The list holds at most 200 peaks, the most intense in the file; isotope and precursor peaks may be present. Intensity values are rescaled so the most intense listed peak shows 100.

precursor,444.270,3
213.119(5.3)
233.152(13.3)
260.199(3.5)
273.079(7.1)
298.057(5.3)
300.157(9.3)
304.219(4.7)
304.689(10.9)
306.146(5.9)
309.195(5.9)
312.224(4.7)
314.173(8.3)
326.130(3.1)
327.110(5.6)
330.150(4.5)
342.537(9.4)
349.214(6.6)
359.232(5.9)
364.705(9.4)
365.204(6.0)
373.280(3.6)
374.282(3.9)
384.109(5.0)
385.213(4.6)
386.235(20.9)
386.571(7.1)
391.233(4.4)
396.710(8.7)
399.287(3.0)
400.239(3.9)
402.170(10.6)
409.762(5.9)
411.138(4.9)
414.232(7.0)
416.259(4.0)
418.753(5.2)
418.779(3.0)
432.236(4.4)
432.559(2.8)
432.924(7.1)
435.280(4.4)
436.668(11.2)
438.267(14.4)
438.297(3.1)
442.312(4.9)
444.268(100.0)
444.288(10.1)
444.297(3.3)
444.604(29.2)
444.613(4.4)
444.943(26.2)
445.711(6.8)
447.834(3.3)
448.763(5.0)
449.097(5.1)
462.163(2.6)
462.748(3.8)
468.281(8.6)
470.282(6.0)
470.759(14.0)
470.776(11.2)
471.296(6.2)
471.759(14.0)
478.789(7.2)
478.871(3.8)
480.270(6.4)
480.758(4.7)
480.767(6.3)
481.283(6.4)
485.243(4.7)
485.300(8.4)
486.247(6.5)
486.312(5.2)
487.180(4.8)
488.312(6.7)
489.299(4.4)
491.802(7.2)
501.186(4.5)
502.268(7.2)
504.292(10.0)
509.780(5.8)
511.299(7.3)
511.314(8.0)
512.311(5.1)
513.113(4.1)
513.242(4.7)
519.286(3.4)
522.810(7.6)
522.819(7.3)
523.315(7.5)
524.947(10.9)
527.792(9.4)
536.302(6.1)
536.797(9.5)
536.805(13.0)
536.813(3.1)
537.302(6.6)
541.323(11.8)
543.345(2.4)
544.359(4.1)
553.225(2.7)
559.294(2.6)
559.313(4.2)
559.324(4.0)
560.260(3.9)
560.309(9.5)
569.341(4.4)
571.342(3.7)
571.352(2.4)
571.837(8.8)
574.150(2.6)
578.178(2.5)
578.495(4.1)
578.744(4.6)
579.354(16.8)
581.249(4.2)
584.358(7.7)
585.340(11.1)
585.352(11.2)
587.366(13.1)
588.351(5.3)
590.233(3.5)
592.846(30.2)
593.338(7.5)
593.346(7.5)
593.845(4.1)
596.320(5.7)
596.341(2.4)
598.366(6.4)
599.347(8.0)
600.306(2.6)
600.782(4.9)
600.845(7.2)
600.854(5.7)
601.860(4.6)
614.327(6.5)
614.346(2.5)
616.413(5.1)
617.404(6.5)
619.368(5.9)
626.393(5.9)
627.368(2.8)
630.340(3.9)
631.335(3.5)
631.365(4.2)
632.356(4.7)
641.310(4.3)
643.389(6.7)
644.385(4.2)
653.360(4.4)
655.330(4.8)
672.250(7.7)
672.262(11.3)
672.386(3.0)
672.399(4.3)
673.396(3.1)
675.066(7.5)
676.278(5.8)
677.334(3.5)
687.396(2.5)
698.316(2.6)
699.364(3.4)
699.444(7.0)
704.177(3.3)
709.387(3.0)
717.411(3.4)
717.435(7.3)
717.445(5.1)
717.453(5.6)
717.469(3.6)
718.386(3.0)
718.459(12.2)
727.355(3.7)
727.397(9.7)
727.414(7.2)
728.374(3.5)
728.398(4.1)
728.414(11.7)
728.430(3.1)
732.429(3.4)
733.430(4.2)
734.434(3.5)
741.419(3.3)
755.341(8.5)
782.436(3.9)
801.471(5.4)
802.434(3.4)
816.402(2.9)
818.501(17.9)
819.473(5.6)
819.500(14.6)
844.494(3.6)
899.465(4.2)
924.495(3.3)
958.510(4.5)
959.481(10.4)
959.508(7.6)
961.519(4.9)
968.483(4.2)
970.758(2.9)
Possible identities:
#1 RKPMTTKDLLK: 95%
PTMs: none; Share of listed intensity explained: 22%; Neutral mass: 1329.788 Da
What each peak is: y2 260.20, y6²⁺ 359.23, y3 373.28, y7²⁺ 409.76, precursor-H2O³⁺ 438.27, precursor³⁺ 444.27, precursor³⁺ isotope 444.60, b8-H2O²⁺ 470.76, y4 488.31, b9-NH3²⁺ 527.79, b9²⁺ 536.30, b10²⁺ 592.85, b10²⁺ isotope 593.35, b10²⁺ 2nd isotope 593.85, b5-H2O 596.34, b5 614.35, y5 616.41, y6-H2O 699.44, y6 717.45, y7-NH3 801.47, y7 818.50, y7 isotope 819.50, b8 958.51

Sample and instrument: The biological material was derived from Mus musculus. These are peptides measured without any protease digest. MS/MS acquired on timsTOF HT.